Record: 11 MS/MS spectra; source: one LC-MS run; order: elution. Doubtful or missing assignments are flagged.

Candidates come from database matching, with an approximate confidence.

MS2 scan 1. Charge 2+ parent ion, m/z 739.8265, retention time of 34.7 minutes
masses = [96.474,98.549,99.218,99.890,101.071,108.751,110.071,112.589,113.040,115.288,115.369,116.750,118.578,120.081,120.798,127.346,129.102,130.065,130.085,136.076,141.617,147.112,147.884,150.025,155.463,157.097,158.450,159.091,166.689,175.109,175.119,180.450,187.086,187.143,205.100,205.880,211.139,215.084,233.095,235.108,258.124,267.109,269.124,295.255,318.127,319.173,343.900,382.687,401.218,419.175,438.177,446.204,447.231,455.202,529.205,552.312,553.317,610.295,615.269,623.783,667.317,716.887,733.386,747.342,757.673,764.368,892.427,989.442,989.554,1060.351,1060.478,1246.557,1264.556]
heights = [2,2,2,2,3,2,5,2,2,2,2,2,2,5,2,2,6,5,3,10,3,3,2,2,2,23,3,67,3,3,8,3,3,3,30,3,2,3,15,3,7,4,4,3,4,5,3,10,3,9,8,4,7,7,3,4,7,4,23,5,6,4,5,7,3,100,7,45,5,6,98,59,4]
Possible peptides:
#1 TMWAD(-h2o)GAPGYQSGR 90%
Precursor neutral mass: 1477.638 Da | Order not fixed by the main ion series: T1-M2, G6-A7, S12-G13
Peak assignments: [(101.071, "imm(Q)"), (136.076, "imm(Y)"), (159.091, "imm(W)"), (175.119, "y1"), (205.100, "a2"), (215.084, "b2-H2O"), (233.095, "b2"), (258.124, "internal WA"), (318.127, "internal MW"), (319.173, "y3"), (382.687, "y7^2"), (419.175, "b3"), (446.204, "internal PGYQ"), (447.231, "y4"), (610.295, "y5"), (615.269, "y12-NH3^2"), (623.783, "y12^2"), (667.317, "y6"), (747.342, "y7-NH3"), (764.368, "y7"), (892.427, "y9"), (989.442, "y10"), (1060.478, "y11"), (1246.557, "y12")]

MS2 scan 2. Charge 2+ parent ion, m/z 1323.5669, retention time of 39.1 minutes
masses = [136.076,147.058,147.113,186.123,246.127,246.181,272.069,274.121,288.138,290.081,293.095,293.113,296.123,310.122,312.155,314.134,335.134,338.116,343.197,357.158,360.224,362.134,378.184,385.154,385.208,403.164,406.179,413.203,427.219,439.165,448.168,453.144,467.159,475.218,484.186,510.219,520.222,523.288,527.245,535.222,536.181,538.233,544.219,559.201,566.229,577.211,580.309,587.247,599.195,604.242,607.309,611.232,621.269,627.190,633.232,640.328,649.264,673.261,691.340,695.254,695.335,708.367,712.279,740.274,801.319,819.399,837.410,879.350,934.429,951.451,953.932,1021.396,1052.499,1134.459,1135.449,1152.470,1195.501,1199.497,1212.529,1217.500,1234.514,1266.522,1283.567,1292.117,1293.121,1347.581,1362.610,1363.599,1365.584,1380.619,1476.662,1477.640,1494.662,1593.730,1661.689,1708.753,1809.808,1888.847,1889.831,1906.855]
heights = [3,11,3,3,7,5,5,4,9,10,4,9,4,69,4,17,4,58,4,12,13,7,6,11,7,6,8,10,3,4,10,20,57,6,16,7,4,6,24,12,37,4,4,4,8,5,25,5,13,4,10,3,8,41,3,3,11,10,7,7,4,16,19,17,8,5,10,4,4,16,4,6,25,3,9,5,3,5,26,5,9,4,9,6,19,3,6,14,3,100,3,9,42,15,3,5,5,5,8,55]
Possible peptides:
#1 (carb)-MYEC(cam)LPTDVNPAC(cam)TNEQGYNVK 90%
Precursor neutral mass: 2645.119 Da | Order not fixed by the main ion series: M1-Y2
Peak assignments: [(136.076, "imm(Y)"), (147.058, "a1"), (147.113, "y1"), (246.127, "internal C(cam)L-CO"), (246.181, "y2"), (272.069, "internal EC(cam)-H2O"), (274.121, "internal C(cam)L"), (290.081, "internal EC(cam)"), (293.113, "internal YE"), (296.123, "internal PTD-H2O"), (310.122, "a2"), (314.134, "internal PTD"), (335.134, "internal GYN"), (338.116, "b2"), (343.197, "y3-NH3"), (360.224, "y3"), (385.154, "internal EC(cam)L-H2O"), (403.164, "internal EC(cam)L"), (413.203, "internal PTDV"), (427.219, "internal LPTD"), (439.165, "a3"), (453.144, "internal YEC(cam)"), (467.159, "b3"), (523.288, "y4"), (527.245, "internal PTDVN"), (544.219, "internal PAC(cam)TN"), (566.229, "internal YEC(cam)L"), (580.309, "y5"), (599.195, "a4"), (627.190, "b4"), (673.261, "internal PAC(cam)TNE"), (691.340, "y6-NH3"), (708.367, "y6"), (712.279, "a5"), (740.274, "b5"), (819.399, "y7-H2O"), (837.410, "y7"), (934.429, "y8-NH3"), (951.451, "y8"), (953.932, "y17^2"), (1052.499, "y9"), (1134.459, "b9-H2O"), (1152.470, "b9"), (1195.501, "y10-NH3"), (1212.529, "y10"), (1266.522, "b10"), (1283.567, "y11"), (1362.610, "y12-H2O"), (1363.599, "y12-NH3"), (1380.619, "y12"), (1476.662, "y13-H2O"), (1477.640, "y13-NH3"), (1494.662, "y13"), (1593.730, "y14"), (1708.753, "y15"), (1809.808, "y16"), (1888.847, "y17-H2O"), (1889.831, "y17-NH3"), (1906.855, "y17")]

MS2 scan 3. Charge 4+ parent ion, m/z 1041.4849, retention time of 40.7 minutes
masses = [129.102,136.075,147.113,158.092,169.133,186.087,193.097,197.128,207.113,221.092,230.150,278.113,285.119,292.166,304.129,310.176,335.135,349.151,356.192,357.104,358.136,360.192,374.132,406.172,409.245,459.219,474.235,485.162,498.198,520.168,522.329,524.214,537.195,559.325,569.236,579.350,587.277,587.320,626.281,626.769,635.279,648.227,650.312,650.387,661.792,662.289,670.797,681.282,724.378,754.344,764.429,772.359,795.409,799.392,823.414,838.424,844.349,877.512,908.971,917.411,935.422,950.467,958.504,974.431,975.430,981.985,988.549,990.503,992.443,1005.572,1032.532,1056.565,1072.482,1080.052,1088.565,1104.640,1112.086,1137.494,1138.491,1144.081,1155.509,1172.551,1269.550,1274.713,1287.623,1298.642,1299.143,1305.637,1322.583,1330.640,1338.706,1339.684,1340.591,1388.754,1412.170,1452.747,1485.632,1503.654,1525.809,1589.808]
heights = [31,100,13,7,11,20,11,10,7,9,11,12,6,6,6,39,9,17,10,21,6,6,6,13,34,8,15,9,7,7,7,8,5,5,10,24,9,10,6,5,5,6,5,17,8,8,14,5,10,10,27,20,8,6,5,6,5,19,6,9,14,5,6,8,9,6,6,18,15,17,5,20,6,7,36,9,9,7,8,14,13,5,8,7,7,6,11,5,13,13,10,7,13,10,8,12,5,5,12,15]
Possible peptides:
#1 TKNDGAGQYGYNAYSN(-nh3)GDQPVYNIHNSM(ox)VQLNAGIVYK 40%
#2 TKNDGAGQYGYNAYSNGDQ(-nh3)PVYNIHNSM(ox)VQLNAGIVYK 30%
#3 something else 30%
The fragments leave the site open.
Precursor neutral mass: 4161.910 Da
Peak assignments for the first candidate: [(129.102, "y1-H2O"), (136.075, "imm(Y)"), (147.113, "y1"), (158.092, "internal GQ-CO"), (169.133, "internal PV-CO"), (186.087, "internal GQ"), (193.097, "internal YG-CO"), (197.128, "internal PV"), (221.092, "internal YG"), (230.150, "b2"), (278.113, "internal YN"), (292.166, "y2-H2O"), (310.176, "y2"), (335.135, "internal GYN"), (349.151, "internal GQY"), (356.192, "internal QLN"), (357.104, "internal SN(-nh3)GD"), (358.136, "internal NDGA"), (360.192, "internal PVY"), (406.172, "internal GQYG"), (409.245, "y3"), (459.219, "b4"), (474.235, "internal PVYN"), (498.198, "internal YGYN"), (522.329, "y4"), (579.350, "y5"), (587.277, "b6"), (587.320, "internal PVYNI"), (626.769, "b12-NH3^2"), (635.279, "b12^2"), (650.387, "y6"), (661.792, "b13-H2O^2"), (662.289, "b13-NH3^2"), (670.797, "b13^2"), (724.378, "internal PVYNIH"), (754.344, "b8-H2O"), (764.429, "y7"), (772.359, "b8"), (795.409, "y14^2"), (844.349, "b16^2"), (877.512, "y8"), (908.971, "y16^2"), (917.411, "b9-H2O"), (935.422, "b9"), (958.504, "y17-CH4SO^2"), (974.431, "b10-H2O"), (981.985, "y17-NH3^2"), (988.549, "y9-NH3"), (990.503, "y17^2"), (992.443, "b10"), (1005.572, "y9"), (1056.565, "y19-CH4SO^2"), (1080.052, "y19-NH3^2"), (1088.565, "y19^2"), (1104.640, "y10"), (1137.494, "b11-H2O"), (1138.491, "b11-H2O 13C"), (1144.081, "y20-NH3^2"), (1155.509, "b11"), (1269.550, "b12"), (1274.713, "y12-CH4SO"), (1298.642, "y24-CH4SO^2"), (1299.143, "y24-CH4SO^2 13C"), (1322.583, "b13-H2O"), (1330.640, "y24^2"), (1338.706, "y12"), (1340.591, "b13"), (1388.754, "y13-CH4SO"), (1412.170, "y25^2"), (1452.747, "y13"), (1485.632, "b14-H2O"), (1503.654, "b14"), (1525.809, "y14-CH4SO"), (1589.808, "y14")]

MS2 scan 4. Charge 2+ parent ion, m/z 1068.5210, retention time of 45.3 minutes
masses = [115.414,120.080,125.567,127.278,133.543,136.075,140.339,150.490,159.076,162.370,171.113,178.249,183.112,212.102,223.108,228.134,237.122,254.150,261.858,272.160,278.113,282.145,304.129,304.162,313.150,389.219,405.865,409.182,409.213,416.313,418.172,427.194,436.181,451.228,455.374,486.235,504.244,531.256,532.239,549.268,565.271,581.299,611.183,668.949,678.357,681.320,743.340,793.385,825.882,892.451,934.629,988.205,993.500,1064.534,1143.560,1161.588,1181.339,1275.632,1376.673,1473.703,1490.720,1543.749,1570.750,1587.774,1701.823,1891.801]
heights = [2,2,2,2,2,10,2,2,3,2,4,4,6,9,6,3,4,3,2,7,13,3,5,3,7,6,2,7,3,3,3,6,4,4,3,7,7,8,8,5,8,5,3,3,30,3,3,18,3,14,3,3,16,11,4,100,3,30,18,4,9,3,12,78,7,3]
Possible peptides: none found
Precursor neutral mass: 2135.027 Da

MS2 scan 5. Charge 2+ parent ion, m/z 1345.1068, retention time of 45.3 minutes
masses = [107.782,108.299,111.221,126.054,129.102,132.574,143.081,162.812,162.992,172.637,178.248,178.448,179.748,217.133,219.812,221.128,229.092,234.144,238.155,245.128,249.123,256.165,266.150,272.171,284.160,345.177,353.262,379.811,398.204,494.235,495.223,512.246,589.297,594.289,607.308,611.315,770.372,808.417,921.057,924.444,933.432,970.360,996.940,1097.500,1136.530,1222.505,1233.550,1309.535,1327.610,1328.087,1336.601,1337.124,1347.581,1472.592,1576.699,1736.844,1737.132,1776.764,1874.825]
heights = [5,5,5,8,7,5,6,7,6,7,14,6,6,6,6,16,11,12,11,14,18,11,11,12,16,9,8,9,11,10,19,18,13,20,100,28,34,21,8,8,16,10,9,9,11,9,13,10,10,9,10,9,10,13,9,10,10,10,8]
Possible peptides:
#1 (ac)-QLNNVSGASSLNDNHYYYPFESK 85%
#2 something else 15%
Precursor neutral mass: 2688.199 Da | Order not fixed by the main ion series: Q1-L2, S6-S9, S10-N14, H15-Y16, P19-E21, S22-K23
Peak assignments: [(129.102, "y1-H2O"), (143.081, "a1"), (217.133, "internal PF-CO"), (229.092, "internal NN"), (234.144, "y2"), (245.128, "internal PF"), (256.165, "a2"), (266.150, "b2-H2O"), (284.160, "b2"), (345.177, "y3-H2O"), (398.204, "b3"), (494.235, "b4-H2O"), (495.223, "b4-NH3"), (512.246, "b4"), (589.297, "y5-H2O"), (594.289, "b5-NH3"), (607.308, "y5"), (611.315, "b5"), (770.372, "y6"), (933.432, "y7"), (1233.550, "y9"), (1336.601, "parent-NH3^2"), (1776.764, "y14")]

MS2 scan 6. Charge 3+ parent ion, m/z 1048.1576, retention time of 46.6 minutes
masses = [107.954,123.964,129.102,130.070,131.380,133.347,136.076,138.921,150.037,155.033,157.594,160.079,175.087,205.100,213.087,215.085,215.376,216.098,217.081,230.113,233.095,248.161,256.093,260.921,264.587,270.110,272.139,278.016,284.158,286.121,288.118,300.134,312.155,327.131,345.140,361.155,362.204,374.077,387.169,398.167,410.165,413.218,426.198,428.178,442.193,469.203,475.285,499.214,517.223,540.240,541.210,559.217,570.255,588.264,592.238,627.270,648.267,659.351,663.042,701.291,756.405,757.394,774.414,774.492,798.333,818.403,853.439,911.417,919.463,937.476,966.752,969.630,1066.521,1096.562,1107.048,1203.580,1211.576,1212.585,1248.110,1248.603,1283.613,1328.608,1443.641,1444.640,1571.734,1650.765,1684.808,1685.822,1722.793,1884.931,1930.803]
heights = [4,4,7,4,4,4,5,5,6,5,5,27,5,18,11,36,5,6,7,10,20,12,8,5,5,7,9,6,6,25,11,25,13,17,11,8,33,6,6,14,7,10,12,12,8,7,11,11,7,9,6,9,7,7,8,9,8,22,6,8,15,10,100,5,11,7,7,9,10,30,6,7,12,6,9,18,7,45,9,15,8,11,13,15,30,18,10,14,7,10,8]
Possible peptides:
#1 MTAGSEAAPDVNNSLIKDDFEYPW(ox)INTK 65%
#2 MTAGSEAAPDVNNSLIKDDFEYP(ox)WINTK 5%
#3 something else 30%
The fragments leave the site open.
Precursor neutral mass: 3141.451 Da
Peak assignments for the first candidate: [(129.102, "y1-H2O"), (136.076, "imm(Y)"), (205.100, "a2"), (213.087, "internal PD"), (215.085, "b2-H2O"), (216.098, "internal NT"), (217.081, "internal SE"), (230.113, "internal TAG"), (233.095, "b2"), (248.161, "y2"), (270.110, "internal SEA-H2O"), (272.139, "internal PW(ox)-CO"), (286.121, "b3-H2O"), (288.118, "internal SEA"), (300.134, "internal PW(ox)"), (312.155, "internal PDV"), (345.140, "internal AGSE"), (361.155, "b4"), (362.204, "y3"), (413.218, "internal PW(ox)I"), (426.198, "internal PDVN"), (475.285, "y4"), (540.240, "internal PDVNN"), (559.217, "b6-H2O"), (592.238, "internal EYPW(ox)"), (627.270, "internal PDVNNS"), (648.267, "b7"), (659.351, "y5-H2O"), (701.291, "b8-H2O"), (756.405, "y6-H2O"), (757.394, "y6-NH3"), (774.414, "y6"), (798.333, "b9-H2O"), (919.463, "y7-H2O"), (937.476, "y7"), (1066.521, "y8"), (1203.580, "y20-H2O^2"), (1212.585, "y20^2"), (1248.110, "y21^2"), (1248.603, "y21^2 13C"), (1283.613, "y22^2"), (1328.608, "y10"), (1443.641, "y11"), (1444.640, "y11 13C"), (1571.734, "b16"), (1684.808, "y13"), (1685.822, "y13 13C"), (1884.931, "y15")]

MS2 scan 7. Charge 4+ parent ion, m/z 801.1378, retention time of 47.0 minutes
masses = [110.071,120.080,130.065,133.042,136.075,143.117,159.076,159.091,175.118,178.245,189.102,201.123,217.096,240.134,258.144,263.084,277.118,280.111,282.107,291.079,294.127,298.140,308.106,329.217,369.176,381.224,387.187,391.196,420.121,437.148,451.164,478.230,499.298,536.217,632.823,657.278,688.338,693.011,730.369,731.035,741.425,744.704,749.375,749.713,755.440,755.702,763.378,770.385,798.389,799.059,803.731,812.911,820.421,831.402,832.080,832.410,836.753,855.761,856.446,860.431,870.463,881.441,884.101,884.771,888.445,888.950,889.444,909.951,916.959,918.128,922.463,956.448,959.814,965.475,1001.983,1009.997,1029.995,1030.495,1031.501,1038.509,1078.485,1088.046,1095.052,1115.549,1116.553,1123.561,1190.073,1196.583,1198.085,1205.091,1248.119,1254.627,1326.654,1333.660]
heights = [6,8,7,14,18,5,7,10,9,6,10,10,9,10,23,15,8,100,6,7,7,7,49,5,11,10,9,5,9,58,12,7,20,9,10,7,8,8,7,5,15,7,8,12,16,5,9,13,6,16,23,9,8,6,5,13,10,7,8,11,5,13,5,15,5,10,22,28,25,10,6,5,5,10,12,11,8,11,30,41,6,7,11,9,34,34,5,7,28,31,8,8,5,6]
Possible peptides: no confident match
Precursor neutral mass: 3200.522 Da

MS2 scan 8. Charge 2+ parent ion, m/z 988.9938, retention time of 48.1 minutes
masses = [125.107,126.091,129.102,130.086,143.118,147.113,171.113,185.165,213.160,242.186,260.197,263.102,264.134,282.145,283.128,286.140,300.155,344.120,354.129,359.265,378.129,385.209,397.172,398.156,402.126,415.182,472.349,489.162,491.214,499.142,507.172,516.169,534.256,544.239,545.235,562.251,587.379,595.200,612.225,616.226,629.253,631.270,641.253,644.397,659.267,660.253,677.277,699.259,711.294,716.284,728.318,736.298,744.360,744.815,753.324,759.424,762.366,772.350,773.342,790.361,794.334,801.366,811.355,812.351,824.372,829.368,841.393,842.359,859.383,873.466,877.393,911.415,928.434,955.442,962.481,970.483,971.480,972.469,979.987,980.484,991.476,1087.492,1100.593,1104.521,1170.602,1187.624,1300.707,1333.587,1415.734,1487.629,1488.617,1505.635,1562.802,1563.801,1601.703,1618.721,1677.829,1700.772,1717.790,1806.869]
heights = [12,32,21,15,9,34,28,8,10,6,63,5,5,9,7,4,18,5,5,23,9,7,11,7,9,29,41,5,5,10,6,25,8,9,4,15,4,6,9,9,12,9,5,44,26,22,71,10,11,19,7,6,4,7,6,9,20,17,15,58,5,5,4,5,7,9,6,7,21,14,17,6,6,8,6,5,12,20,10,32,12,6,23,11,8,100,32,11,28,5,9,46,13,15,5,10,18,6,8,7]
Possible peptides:
#1 (ac)-KEDFDISINNDGDLVIK 90%
Precursor neutral mass: 1975.973 Da | Order not fixed by the main ion series: I8-N9
Peak assignments: [(129.102, "y1-H2O"), (130.086, "y1-NH3"), (143.118, "a1"), (147.113, "y1"), (171.113, "b1"), (185.165, "internal LV-CO"), (213.160, "internal LV"), (242.186, "y2-H2O"), (260.197, "y2"), (263.102, "internal DF"), (282.145, "b2-H2O"), (283.128, "b2-NH3"), (286.140, "internal GDL"), (300.155, "b2"), (344.120, "internal NND"), (359.265, "y3"), (378.129, "internal DFD"), (385.209, "internal GDLV"), (397.172, "b3-H2O"), (398.156, "b3-NH3"), (402.126, "internal NDGD"), (415.182, "b3"), (472.349, "y4"), (491.214, "internal DFDI"), (507.172, "internal EDFD"), (534.256, "a4"), (544.239, "b4-H2O"), (562.251, "b4"), (587.379, "y5"), (644.397, "y6"), (659.267, "b5-H2O"), (660.253, "b5-NH3"), (677.277, "b5"), (744.815, "b13-NH3^2"), (753.324, "b13^2"), (759.424, "y7"), (762.366, "a6"), (772.350, "b6-H2O"), (773.342, "b6-NH3"), (790.361, "b6"), (873.466, "y8"), (877.393, "b7"), (970.483, "y9-NH3"), (972.469, "b8-H2O"), (979.987, "parent-H2O^2"), (980.484, "parent-NH3^2"), (1087.492, "b9-NH3"), (1100.593, "y10"), (1104.521, "b9"), (1170.602, "y11-NH3"), (1187.624, "y11"), (1300.707, "y12"), (1333.587, "b11"), (1415.734, "y13"), (1487.629, "b13-H2O"), (1488.617, "b13-NH3"), (1505.635, "b13"), (1562.802, "y14"), (1563.801, "y14 13C"), (1601.703, "b14-NH3"), (1618.721, "b14"), (1677.829, "y15"), (1700.772, "b15-NH3"), (1717.790, "b15"), (1806.869, "y16")]

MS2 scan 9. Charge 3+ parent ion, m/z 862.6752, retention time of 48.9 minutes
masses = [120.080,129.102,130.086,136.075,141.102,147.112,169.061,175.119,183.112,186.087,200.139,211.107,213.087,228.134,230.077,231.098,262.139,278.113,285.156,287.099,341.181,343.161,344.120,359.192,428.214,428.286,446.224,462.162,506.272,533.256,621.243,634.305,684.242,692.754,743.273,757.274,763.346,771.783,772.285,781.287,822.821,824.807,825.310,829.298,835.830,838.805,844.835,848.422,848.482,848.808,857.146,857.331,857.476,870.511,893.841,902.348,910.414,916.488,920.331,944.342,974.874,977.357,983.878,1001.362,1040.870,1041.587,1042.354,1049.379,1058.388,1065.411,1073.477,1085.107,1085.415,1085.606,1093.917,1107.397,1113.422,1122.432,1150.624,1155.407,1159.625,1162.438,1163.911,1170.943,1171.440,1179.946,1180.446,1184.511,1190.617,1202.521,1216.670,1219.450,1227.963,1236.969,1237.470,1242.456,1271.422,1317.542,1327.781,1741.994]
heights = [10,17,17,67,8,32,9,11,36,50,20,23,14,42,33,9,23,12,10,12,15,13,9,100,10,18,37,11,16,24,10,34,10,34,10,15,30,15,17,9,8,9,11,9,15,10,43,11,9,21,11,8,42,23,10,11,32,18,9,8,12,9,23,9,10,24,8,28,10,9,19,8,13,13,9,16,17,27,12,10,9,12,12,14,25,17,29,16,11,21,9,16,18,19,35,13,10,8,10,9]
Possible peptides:
#1 INDGGYYDGLYDEYFETSSPDK plus a calcium ion in place of two protons (+37.947 Da), site not determined 90%
Precursor neutral mass: 2585.004 Da
Peak assignments: [(120.080, "imm(F)"), (129.102, "y1-H2O"), (130.086, "y1-NH3"), (136.075, "imm(Y)"), (147.112, "y1"), (200.139, "a2"), (211.107, "b2-NH3"), (213.087, "internal PD"), (228.134, "b2"), (230.077, "internal ND"), (231.098, "internal ET"), (262.139, "y2"), (278.113, "internal GGY"), (287.099, "internal NDG"), (341.181, "y3-H2O"), (343.161, "b3"), (344.120, "internal NDGG"), (359.192, "y3"), (428.214, "y4-H2O"), (446.224, "y4"), (533.256, "y5"), (634.305, "y6"), (763.346, "y7"), (893.841, "y15-NH3^2"), (902.348, "y15^2"), (910.414, "y8"), (974.874, "y16-H2O^2"), (983.878, "y16^2"), (1065.411, "y17^2"), (1073.477, "y9"), (1085.415, "y18-NH3^2"), (1093.917, "y18^2"), (1113.422, "y19-H2O^2"), (1122.432, "y19^2"), (1170.943, "y20-H2O^2"), (1171.440, "y20-NH3^2"), (1179.946, "y20^2"), (1180.446, "y20^2 13C"), (1184.511, "y10-H2O"), (1202.521, "y10"), (1227.963, "y21-H2O^2"), (1236.969, "y21^2"), (1237.470, "y21^2 13C"), (1317.542, "y11")]

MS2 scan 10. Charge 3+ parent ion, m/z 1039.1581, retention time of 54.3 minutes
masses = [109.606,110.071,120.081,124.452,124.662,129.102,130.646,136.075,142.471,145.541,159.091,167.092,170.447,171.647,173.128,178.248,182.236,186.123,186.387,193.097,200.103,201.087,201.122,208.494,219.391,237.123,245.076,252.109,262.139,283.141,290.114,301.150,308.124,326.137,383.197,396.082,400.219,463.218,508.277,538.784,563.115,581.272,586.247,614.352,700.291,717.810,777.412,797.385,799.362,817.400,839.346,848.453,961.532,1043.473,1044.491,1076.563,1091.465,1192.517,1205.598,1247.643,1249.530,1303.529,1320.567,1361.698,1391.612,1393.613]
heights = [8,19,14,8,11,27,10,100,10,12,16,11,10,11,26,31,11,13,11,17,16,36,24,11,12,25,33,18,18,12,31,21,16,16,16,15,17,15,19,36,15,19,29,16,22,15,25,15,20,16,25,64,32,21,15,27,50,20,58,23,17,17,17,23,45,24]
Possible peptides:
#1 (cam)-VDKLTYALDEVGYSIAQTYEVNHTEEA 40%
#2 VDK(cam)LTYALDEVGYSIAQTYEVNHTEEA 35%
#3 something else 25%
The fragments leave the site open.
Precursor neutral mass: 3114.452 Da
Peak assignments for the first candidate: [(110.071, "imm(H)"), (129.102, "a1"), (136.075, "imm(Y)"), (173.128, "internal SI-CO"), (200.103, "internal AQ"), (201.087, "y2-H2O"), (201.122, "internal SI"), (245.076, "internal DE"), (252.109, "internal NH"), (283.141, "internal AQT-H2O"), (290.114, "internal GYS-H2O"), (301.150, "internal AQT"), (308.124, "internal GYS"), (383.197, "b3-NH3"), (400.219, "b3"), (463.218, "internal YALD"), (538.784, "b9^2"), (586.247, "y5"), (614.352, "b5"), (700.291, "y6"), (777.412, "b6"), (797.385, "b14-H2O^2"), (799.362, "y7"), (848.453, "b7"), (961.532, "b8"), (1076.563, "b9"), (1091.465, "y9"), (1192.517, "y10"), (1205.598, "b10"), (1320.567, "y11"), (1361.698, "b12"), (1391.612, "y12")]

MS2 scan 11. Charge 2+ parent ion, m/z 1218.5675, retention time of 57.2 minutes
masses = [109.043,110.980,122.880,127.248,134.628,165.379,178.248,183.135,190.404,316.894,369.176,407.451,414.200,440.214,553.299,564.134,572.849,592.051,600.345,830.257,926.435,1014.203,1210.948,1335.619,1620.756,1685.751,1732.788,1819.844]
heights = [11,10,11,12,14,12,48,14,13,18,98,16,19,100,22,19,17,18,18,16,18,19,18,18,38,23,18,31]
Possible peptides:
#1 (+26)-DLNALAQGLDENTEFDM(ox)LQTR 40%
#2 something else 60%
Precursor neutral mass: 2435.120 Da
Peak assignments: [(369.176, "b3"), (414.200, "internal QGLD"), (440.214, "b4"), (553.299, "b5"), (600.345, "y5-CH4SO"), (926.435, "y7"), (1335.619, "y11-CH4SO"), (1620.756, "y14-CH4SO"), (1819.844, "y16-CH4SO")]

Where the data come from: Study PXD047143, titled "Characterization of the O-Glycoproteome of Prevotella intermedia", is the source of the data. Sample organism: Prevotella intermedia ATCC 25611 = DSM 20706. Conditions of this sample: strain: ATCC 25611. Peptides were generated by digestion with trypsin. MS/MS acquired on Orbitrap Fusion Lumos.